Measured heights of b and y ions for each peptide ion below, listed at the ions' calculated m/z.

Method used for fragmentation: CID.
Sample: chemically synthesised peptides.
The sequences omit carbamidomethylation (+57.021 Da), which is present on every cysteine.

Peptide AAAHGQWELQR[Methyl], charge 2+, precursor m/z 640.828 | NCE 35
1. 189.1346 Th, 20 [y1]
2. 317.1932 Th, 40 [y2]
3. 351.1775 Th, 160 [b4]
4. 408.1990 Th, 60 [b5]
5. 426.1934 Th, 10 [b8^2]
6. 430.2773 Th, 110 [y3]
7. 482.7354 Th, 10 [b9^2]
8. 534.2727 Th, 1000 [y8^2]
9. 536.2576 Th, 110 [b6]
10. 559.3198 Th, 110 [y4]
11. 569.7913 Th, 340 [y9^2]
12. 605.3098 Th, 130 [y10^2]
13. 722.3369 Th, 50 [b7]
14. 745.3992 Th, 210 [y5]
15. 851.3795 Th, 80 [b8]
16. 873.4577 Th, 140 [y6]
17. 930.4792 Th, 690 [y7]
18. 964.4636 Th, 60 [b9]
19. 1067.5381 Th, 40 [y8]
20. 1092.5221 Th, 60 [b10]
21. 1138.5752 Th, 10 [y9]

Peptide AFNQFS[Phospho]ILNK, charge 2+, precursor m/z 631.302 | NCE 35
1. 219.1128 Th, 150 [b2]
2. 261.1557 Th, 360 [y2]
3. 327.6647 Th, 10 [y5^2]
4. 333.1557 Th, 120 [b3]
5. 374.2398 Th, 470 [y3]
6. 401.1989 Th, 70 [y6^2]
7. 461.2143 Th, 370 [b4]
8. 465.2282 Th, 90 [y7^2]
9. 487.3239 Th, 220 [y4]
10. 522.2497 Th, 1000 [y8^2]
11. 595.7839 Th, 350 [y9^2]
12. 608.2827 Th, 730 [b5]
13. 654.3222 Th, 660 [y5]
14. 775.2811 Th, 50 [b6]
15. 801.3906 Th, 540 [y6]
16. 888.3652 Th, 90 [b7]
17. 929.4492 Th, 80 [y7]
18. 1001.4492 Th, 140 [b8]
19. 1043.4922 Th, 500 [y8]
20. 1115.4922 Th, 110 [b9]

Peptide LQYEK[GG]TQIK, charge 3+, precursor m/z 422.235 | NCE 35
1. 130.6021 Th, 30 [y2^2]
2. 147.1128 Th, 80 [y1]
3. 242.1499 Th, 510 [b2]
4. 245.1552 Th, 10 [y4^2]
5. 260.1969 Th, 120 [y2]
6. 366.2242 Th, 260 [y5^2]
7. 388.2554 Th, 190 [y3]
8. 405.2133 Th, 280 [b3]
9. 430.7455 Th, 40 [y6^2]
10. 439.2243 Th, 40 [b6^2]
11. 489.3031 Th, 300 [y4]
12. 503.2536 Th, 220 [b7^2]
13. 512.2771 Th, 1000 [y7^2]
14. 534.2559 Th, 140 [b4]
15. 559.7957 Th, 110 [b8^2]
16. 576.3064 Th, 910 [y8^2]
17. 731.4410 Th, 70 [y5]
18. 860.4836 Th, 10 [y6]
19. 877.4414 Th, 20 [b6]

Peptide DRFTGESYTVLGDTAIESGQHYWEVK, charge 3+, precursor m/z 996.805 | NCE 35
1. 375.2238 Th, 74 [y3]
2. 431.2163 Th, 111 [y6^2]
3. 495.2456 Th, 37 [y7^2]
4. 520.2514 Th, 167 [b4]
5. 523.7563 Th, 93 [y8^2]
6. 529.2329 Th, 56 [b9^2]
7. 561.3031 Th, 333 [y4]
8. 567.2723 Th, 185 [y9^2]
9. 577.2729 Th, 111 [b5]
10. 578.7671 Th, 296 [b10^2]
11. 631.7936 Th, 93 [y10^2]
12. 635.3091 Th, 111 [b11^2]
13. 663.8199 Th, 74 [b12^2]
14. 688.3357 Th, 93 [y11^2]
15. 706.3155 Th, 481 [b6]
16. 721.3333 Th, 148 [b13^2]
17. 723.8542 Th, 93 [y12^2]
18. 724.3665 Th, 556 [y5]
19. 771.8572 Th, 130 [b14^2]
20. 774.3781 Th, 426 [y13^2]
21. 793.3475 Th, 204 [b7]
22. 807.3757 Th, 537 [b15^2]
23. 831.8915 Th, 93 [y14^2]
24. 860.4023 Th, 185 [y15^2]
25. 861.4254 Th, 481 [y6]
26. 863.9178 Th, 148 [b16^2]
27. 916.9443 Th, 241 [y16^2]
28. 928.4391 Th, 185 [b17^2]
29. 956.4108 Th, 315 [b8]
30. 966.4785 Th, 704 [y17^2]
31. 971.9551 Th, 352 [b18^2]
32. 989.4839 Th, 56 [y7]
33. 1000.4658 Th, 19 [b19^2]
34. 1017.0024 Th, 111 [y18^2]
35. 1046.5054 Th, 537 [y8]
36. 1057.4585 Th, 222 [b9]
37. 1064.4951 Th, 130 [b20^2]
38. 1098.5341 Th, 93 [y19^2]
39. 1133.0245 Th, 167 [b21^2]
40. 1133.5375 Th, 1000 [y9]
41. 1142.0500 Th, 111 [y20^2]
42. 1156.5270 Th, 593 [b10]
43. 1206.5713 Th, 167 [y21^2]
44. 1214.5563 Th, 481 [b22^2]
45. 1235.0820 Th, 130 [y22^2]
46. 1262.5801 Th, 833 [y10]
47. 1269.6110 Th, 537 [b11]
48. 1285.6060 Th, 167 [y23^2]
49. 1307.5958 Th, 667 [b23^2]
50. 1326.6324 Th, 204 [b12]
51. 1359.1401 Th, 111 [y24^2]
52. 1372.1172 Th, 944 [b24^2]
53. 1375.6641 Th, 407 [y11]
54. 1421.6514 Th, 593 [b25^2]
55. 1441.6594 Th, 296 [b13]
56. 1446.7012 Th, 167 [y12]
57. 1542.7070 Th, 130 [b14]
58. 1547.7489 Th, 74 [y13]
59. 1613.7441 Th, 222 [b15]
60. 1662.7759 Th, 93 [y14]
61. 1719.7972 Th, 56 [y15]
62. 1726.8282 Th, 111 [b16]
63. 1832.8813 Th, 37 [y16]
64. 1855.8708 Th, 56 [b17]
65. 1942.9028 Th, 37 [b18]

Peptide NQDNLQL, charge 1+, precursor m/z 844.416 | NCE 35
1. 243.1088 Th, 10 [b2]
2. 260.1605 Th, 10 [y2]
3. 358.1357 Th, 30 [b3]
4. 472.1786 Th, 150 [b4]
5. 487.2875 Th, 30 [y4]
6. 585.2627 Th, 1000 [b5]
7. 602.3144 Th, 100 [y5]
8. 713.3213 Th, 670 [b6]
9. 730.3730 Th, 40 [y6]

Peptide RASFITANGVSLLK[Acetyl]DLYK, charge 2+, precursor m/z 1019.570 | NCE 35
1. 310.1761 Th, 100 [y2]
2. 423.2602 Th, 270 [y3]
3. 459.7432 Th, 30 [b9^2]
4. 462.2459 Th, 80 [b4]
5. 509.2774 Th, 20 [b10^2]
6. 538.2871 Th, 240 [y4]
7. 552.7935 Th, 20 [b11^2]
8. 575.3300 Th, 200 [b5]
9. 589.3450 Th, 10 [y10^2]
10. 609.3355 Th, 10 [b12^2]
11. 646.3665 Th, 10 [y11^2]
12. 665.8775 Th, 20 [b13^2]
13. 676.3777 Th, 190 [b6]
14. 681.8850 Th, 10 [y12^2]
15. 708.3926 Th, 350 [y5]
16. 732.4089 Th, 10 [y13^2]
17. 747.4148 Th, 290 [b7]
18. 750.9303 Th, 50 [b14^2]
19. 808.4437 Th, 110 [b15^2]
20. 821.4767 Th, 220 [y6]
21. 861.4577 Th, 350 [b8]
22. 862.4851 Th, 90 [y15^2]
23. 864.9858 Th, 70 [b16^2]
24. 906.0011 Th, 50 [y16^2]
25. 918.4792 Th, 260 [b9]
26. 934.5608 Th, 150 [y7]
27. 941.5197 Th, 40 [y17^2]
28. 946.5175 Th, 70 [b17^2]
29. 1104.5796 Th, 280 [b11]
30. 1120.6613 Th, 50 [y9]
31. 1177.6827 Th, 200 [y10]
32. 1217.6637 Th, 540 [b12]
33. 1291.7256 Th, 140 [y11]
34. 1330.7478 Th, 840 [b13]
35. 1362.7627 Th, 120 [y12]
36. 1463.8104 Th, 160 [y13]
37. 1500.8533 Th, 520 [b14]
38. 1576.8945 Th, 40 [y14]
39. 1615.8802 Th, 1000 [b15]
40. 1723.9629 Th, 20 [y15]
41. 1728.9644 Th, 540 [b16]
42. 1810.9949 Th, 20 [y16]
43. 1882.0320 Th, 20 [y17]
44. 1892.0276 Th, 180 [b17]

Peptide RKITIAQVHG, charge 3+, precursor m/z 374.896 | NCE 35
1. 143.1053 Th, 21 [b2^2]
2. 199.6473 Th, 32 [b3^2]
3. 213.0982 Th, 183 [y2]
4. 220.6162 Th, 11 [y4^2]
5. 250.1712 Th, 43 [b4^2]
6. 256.1348 Th, 75 [y5^2]
7. 285.2033 Th, 172 [b2]
8. 306.7132 Th, 140 [b5^2]
9. 312.1666 Th, 183 [y3]
10. 342.2318 Th, 86 [b6^2]
11. 363.2007 Th, 129 [y7^2]
12. 398.2874 Th, 290 [b3]
13. 406.2610 Th, 65 [b7^2]
14. 419.7427 Th, 11 [y8^2]
15. 440.2252 Th, 161 [y4]
16. 455.7953 Th, 183 [b8^2]
17. 483.7902 Th, 21 [y9^2]
18. 499.3351 Th, 118 [b4]
19. 511.2623 Th, 1000 [y5]
20. 524.3247 Th, 21 [b9^2]
21. 612.4191 Th, 54 [b5]
22. 624.3464 Th, 151 [y6]
23. 683.4563 Th, 11 [b6]
24. 725.3940 Th, 21 [y7]